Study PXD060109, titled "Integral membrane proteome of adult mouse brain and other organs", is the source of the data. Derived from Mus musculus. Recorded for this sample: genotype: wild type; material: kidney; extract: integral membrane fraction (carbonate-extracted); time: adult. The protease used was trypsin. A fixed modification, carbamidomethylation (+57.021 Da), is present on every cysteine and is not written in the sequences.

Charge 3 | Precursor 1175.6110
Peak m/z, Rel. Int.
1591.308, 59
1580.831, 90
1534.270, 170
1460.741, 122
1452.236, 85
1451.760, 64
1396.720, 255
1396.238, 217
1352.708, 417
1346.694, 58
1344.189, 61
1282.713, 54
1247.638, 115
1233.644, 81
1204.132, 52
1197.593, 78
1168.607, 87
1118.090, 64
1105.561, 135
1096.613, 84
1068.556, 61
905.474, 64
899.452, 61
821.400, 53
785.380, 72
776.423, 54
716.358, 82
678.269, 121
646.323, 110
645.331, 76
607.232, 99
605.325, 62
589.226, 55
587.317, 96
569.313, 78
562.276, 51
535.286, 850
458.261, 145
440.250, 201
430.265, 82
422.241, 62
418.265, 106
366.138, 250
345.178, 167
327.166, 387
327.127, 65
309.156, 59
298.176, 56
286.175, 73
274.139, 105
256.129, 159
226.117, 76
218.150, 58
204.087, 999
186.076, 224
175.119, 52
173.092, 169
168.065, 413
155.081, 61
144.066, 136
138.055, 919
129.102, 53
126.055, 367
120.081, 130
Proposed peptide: TATALFESPLSATVQDALQSFLKAEELQPGFSK
Estimated probability: 0.99
Competing matches: none close
Mods: none
Chemical formula: C159H250N38O52
Matched intensity: 52%
From protein: Regulator of microtubule dynamics protein 3 (Rmdn3, Q3UJU9)
Position in protein: 387-419
Species: Mus musculus
Residues whose order the peaks leave open: T1-A2, P9-L10, Q15-Q19, S20-L22, A24-E25, L27-Q28, P29-K33
Fragment assignments:
120.081 → imm. F
129.102 → y1-H2O
155.081 → b2-H2O
173.092 → b2
226.117 → int QP
256.129 → b3-H2O
274.139 → b3
286.175 → int TAL
298.176 → int SPL
327.166 → b4-H2O
345.178 → b4
430.265 → a5
440.250 → b5-H2O
458.261 → b5
535.286 → y5
587.317 → b6-H2O
605.325 → b6
645.331 → y6-H2O
646.323 → y6-NH3
716.358 → b7-H2O
776.423 → y7
821.400 → b8
905.474 → y8
1068.556 → y19^2
1105.561 → y10
1118.090 → y20^2
1168.607 → y21^2
1204.132 → y22^2
1233.644 → y11
1247.638 → y23^2
1344.189 → y25-NH3^2
1352.708 → y25^2
1396.238 → y26^2
1451.760 → y27-H2O^2
1452.236 → y27-NH3^2
1460.741 → y27^2
1534.270 → y28^2
1580.831 → y14